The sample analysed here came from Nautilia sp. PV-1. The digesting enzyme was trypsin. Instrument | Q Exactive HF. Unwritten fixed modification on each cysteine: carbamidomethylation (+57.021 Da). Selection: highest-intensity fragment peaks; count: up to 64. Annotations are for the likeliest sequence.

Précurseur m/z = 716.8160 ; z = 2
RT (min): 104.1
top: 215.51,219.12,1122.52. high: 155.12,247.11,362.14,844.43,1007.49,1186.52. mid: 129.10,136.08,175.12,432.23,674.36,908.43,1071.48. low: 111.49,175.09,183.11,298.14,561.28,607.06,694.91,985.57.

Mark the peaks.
{"y1": 175.12, "y3": 432.23, "y4": 561.28, "y5": 674.36, "y7": 908.43, "y8": 1071.48, "y9": 1186.52, "b2": 247.11, "b3": 362.14, "y7-CH4SO": 844.43, "y8-CH4SO": 1007.49, "y9-CH4SO": 1122.52, "b2-CH4SO": 183.11, "b3-CH4SO": 298.14, "a2": 219.12, "imm Y": 136.08}

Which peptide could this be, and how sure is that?
M(ox)VDYSM(ox)LEWAR
Conf.: 0.99
Other possibilities: none found

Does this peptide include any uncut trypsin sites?
Zero missed sites.

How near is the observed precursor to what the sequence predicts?
+0.8 ppm, based on a calculated m/z of 716.8154.

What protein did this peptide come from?
Cytochrome D ubiquinol oxidase subunit I (NAMH_0093, B9L7C2, Nautilia profundicola), residues 1 to 11.